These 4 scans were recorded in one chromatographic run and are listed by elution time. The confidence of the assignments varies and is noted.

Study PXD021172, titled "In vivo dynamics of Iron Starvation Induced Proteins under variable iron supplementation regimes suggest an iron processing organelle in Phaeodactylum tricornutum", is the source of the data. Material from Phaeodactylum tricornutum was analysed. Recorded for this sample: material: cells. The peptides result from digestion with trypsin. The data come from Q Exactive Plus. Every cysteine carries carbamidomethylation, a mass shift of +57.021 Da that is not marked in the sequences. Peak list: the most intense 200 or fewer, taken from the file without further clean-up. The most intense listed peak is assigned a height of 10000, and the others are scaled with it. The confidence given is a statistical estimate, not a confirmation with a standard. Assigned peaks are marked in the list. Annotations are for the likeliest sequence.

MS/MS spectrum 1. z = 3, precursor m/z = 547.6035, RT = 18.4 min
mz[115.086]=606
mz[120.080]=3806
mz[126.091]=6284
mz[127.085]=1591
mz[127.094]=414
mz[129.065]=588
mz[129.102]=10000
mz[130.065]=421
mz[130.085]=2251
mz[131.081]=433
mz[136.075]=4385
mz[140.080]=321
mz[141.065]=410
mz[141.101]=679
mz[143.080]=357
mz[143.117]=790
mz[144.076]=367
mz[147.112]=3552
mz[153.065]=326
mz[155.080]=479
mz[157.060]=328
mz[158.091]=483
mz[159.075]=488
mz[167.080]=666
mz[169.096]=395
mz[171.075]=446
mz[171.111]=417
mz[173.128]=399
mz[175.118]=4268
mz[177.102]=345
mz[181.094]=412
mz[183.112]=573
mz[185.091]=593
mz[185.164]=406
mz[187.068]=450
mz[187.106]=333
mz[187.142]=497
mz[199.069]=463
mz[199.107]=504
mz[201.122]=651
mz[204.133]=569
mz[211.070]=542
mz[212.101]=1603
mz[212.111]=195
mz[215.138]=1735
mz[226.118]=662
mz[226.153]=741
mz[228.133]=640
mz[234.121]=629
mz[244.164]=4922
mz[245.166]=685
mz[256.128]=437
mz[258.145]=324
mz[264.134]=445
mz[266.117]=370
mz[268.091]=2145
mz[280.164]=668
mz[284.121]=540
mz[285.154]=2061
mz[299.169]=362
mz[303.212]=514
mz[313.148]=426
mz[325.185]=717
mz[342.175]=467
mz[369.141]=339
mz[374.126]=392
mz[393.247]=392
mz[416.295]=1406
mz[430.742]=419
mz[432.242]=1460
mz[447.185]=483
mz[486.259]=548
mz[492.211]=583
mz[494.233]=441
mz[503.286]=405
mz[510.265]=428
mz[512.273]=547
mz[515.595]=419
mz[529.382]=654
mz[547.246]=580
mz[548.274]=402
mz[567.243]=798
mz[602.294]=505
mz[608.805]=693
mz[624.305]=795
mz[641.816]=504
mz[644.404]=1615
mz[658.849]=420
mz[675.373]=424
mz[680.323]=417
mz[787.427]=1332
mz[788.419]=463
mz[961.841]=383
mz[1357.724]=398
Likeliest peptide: none found

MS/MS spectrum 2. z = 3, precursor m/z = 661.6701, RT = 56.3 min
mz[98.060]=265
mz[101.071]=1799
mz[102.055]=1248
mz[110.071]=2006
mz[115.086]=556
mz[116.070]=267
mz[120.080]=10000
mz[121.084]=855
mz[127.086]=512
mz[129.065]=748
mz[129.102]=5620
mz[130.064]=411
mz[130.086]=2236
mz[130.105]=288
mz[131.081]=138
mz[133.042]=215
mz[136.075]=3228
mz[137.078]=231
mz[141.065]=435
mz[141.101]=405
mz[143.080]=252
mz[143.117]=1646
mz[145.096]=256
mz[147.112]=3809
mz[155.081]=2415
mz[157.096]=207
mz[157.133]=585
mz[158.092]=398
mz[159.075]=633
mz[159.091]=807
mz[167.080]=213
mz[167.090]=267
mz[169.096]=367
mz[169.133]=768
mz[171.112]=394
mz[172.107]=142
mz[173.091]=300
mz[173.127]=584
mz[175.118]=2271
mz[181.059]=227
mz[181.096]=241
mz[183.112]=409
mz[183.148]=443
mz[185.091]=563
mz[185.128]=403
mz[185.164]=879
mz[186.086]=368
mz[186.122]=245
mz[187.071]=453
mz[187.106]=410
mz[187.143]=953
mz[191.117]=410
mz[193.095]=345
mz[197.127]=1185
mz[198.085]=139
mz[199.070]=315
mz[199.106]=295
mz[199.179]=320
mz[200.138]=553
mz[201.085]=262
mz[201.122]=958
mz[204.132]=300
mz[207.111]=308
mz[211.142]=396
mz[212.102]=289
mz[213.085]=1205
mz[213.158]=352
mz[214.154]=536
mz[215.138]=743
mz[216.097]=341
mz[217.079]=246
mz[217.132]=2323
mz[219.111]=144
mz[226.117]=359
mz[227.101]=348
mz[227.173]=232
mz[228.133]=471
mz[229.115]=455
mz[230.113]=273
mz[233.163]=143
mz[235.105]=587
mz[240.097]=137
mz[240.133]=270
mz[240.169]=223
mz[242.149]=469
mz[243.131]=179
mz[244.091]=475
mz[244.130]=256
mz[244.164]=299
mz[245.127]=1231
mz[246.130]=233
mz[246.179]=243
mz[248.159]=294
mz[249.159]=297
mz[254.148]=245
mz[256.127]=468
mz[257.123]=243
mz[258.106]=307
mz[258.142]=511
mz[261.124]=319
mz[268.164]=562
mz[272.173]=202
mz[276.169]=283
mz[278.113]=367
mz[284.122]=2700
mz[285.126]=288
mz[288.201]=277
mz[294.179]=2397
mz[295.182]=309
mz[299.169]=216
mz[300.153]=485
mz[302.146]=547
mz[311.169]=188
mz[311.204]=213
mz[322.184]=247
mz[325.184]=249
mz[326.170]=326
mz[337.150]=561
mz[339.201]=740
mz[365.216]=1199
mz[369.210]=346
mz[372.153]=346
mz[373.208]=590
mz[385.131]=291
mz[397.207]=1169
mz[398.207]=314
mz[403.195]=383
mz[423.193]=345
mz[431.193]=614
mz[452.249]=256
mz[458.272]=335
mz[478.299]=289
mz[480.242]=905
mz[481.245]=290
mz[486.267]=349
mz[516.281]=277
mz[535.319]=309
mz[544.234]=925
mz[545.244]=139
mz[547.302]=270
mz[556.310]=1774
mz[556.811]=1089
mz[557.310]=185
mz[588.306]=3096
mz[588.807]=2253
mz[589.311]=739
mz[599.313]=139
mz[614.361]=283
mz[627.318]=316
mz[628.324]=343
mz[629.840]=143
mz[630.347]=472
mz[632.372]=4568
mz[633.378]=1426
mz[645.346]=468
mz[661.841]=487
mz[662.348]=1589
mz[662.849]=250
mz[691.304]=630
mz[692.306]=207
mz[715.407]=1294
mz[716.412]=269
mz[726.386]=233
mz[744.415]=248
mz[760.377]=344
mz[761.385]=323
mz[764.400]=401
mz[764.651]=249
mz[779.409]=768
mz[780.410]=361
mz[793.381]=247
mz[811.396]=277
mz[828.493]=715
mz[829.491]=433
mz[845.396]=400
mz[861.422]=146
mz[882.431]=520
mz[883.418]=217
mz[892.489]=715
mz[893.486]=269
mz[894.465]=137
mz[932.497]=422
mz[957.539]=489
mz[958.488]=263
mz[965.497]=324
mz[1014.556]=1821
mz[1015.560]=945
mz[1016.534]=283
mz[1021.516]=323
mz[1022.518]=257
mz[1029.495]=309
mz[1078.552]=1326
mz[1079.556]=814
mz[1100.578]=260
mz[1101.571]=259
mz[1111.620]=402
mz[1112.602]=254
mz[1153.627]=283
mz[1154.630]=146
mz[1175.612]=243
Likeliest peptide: unassigned

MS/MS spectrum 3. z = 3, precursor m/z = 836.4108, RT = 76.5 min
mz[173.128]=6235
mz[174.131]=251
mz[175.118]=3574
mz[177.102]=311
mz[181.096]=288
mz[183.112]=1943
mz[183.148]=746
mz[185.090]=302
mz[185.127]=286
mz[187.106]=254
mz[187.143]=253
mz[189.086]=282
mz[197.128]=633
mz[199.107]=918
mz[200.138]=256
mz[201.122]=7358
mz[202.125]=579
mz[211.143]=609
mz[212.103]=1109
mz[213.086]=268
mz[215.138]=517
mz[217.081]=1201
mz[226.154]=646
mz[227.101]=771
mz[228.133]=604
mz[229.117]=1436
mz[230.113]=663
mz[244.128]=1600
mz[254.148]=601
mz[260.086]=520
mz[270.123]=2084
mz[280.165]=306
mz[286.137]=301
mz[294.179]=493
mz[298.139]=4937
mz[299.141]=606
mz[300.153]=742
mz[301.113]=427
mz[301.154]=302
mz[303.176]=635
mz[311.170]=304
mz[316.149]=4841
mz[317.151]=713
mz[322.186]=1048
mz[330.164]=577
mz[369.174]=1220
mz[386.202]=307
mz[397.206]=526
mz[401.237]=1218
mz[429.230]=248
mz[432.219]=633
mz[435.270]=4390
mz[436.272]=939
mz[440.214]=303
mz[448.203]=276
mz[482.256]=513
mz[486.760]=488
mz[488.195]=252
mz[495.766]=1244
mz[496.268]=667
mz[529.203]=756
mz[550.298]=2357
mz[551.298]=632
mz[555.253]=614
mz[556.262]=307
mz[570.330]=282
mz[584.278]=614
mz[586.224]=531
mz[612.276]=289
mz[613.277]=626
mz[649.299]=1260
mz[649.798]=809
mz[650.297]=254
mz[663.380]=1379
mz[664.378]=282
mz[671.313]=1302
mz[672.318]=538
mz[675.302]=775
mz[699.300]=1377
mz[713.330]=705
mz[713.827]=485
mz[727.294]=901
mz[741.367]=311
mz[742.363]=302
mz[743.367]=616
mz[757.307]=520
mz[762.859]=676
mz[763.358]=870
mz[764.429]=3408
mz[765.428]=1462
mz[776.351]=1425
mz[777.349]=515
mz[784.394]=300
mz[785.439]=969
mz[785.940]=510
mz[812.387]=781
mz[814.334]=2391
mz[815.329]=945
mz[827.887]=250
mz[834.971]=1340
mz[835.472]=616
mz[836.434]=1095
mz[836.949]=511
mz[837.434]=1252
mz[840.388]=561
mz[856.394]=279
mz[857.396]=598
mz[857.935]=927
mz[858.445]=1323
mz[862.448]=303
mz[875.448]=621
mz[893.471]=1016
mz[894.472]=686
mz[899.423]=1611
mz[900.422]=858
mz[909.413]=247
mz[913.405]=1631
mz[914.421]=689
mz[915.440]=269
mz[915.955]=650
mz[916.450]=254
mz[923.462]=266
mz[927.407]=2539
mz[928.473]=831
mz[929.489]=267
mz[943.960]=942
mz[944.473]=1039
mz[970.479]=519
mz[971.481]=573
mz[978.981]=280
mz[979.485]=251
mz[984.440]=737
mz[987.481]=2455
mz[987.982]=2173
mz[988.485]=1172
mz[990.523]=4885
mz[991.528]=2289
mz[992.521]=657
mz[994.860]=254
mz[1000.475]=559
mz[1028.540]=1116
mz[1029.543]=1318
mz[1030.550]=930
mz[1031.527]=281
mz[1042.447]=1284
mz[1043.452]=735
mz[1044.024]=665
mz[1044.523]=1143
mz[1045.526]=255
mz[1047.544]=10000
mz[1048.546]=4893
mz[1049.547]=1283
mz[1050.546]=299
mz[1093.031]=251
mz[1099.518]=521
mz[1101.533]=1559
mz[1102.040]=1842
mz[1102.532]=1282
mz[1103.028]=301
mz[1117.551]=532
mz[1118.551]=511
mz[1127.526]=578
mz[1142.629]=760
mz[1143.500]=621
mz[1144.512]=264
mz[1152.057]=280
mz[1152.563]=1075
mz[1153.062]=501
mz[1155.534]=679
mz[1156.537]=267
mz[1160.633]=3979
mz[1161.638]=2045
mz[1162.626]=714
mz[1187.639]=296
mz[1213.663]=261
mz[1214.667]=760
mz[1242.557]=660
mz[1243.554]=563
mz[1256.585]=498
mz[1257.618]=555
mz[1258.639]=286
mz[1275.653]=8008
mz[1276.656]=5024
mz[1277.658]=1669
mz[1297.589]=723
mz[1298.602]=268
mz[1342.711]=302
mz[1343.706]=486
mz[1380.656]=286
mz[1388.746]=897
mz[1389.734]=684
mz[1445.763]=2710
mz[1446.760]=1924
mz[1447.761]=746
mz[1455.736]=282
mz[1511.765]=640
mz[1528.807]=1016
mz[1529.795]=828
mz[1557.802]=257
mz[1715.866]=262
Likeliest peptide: unknown

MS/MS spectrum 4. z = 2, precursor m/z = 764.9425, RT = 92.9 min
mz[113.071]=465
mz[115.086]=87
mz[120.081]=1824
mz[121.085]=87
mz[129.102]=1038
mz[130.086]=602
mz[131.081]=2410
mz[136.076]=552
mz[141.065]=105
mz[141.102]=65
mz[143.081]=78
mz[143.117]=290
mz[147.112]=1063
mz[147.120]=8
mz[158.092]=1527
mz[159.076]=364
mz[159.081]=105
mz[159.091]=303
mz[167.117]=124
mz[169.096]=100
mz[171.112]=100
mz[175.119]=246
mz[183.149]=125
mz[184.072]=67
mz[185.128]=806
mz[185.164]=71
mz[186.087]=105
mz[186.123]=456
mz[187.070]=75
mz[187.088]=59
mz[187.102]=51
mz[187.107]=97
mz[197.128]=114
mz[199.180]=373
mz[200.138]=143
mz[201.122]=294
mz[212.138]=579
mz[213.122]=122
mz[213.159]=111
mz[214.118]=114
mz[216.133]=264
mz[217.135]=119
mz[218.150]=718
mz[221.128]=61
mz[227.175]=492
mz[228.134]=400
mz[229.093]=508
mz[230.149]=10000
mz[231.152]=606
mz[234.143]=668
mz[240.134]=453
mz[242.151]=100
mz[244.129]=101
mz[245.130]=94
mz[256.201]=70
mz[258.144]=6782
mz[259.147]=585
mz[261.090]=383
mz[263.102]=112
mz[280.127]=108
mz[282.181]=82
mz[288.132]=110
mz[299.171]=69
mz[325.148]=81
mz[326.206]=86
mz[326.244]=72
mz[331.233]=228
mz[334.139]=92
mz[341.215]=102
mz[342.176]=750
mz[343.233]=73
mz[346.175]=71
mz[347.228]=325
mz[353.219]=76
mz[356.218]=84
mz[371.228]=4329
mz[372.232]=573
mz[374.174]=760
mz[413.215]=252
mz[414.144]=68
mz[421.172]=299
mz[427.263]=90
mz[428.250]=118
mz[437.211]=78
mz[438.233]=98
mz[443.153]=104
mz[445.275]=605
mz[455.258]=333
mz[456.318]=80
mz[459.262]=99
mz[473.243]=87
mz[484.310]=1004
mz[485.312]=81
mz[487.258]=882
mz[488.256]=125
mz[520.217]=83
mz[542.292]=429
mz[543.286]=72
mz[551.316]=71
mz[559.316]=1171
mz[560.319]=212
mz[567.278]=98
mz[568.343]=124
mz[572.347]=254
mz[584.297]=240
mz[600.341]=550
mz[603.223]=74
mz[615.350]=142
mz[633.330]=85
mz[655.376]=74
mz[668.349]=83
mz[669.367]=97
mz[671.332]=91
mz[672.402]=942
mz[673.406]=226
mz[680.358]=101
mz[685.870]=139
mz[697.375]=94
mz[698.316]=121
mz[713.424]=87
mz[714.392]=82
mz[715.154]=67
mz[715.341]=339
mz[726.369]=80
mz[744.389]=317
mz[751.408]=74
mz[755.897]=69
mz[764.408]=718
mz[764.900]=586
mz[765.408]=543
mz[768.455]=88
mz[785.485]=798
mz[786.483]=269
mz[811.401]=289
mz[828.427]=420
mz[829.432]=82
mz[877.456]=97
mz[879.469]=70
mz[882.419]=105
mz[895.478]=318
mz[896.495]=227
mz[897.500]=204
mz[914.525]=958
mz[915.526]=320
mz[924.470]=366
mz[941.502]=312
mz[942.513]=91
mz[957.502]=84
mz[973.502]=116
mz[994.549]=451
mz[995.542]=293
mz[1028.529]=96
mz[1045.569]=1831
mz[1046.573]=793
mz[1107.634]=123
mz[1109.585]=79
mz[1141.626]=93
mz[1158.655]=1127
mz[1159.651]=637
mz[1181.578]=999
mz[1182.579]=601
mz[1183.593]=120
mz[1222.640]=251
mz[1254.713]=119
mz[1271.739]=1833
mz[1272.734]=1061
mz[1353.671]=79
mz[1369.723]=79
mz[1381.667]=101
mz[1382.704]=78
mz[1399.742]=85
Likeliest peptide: unknown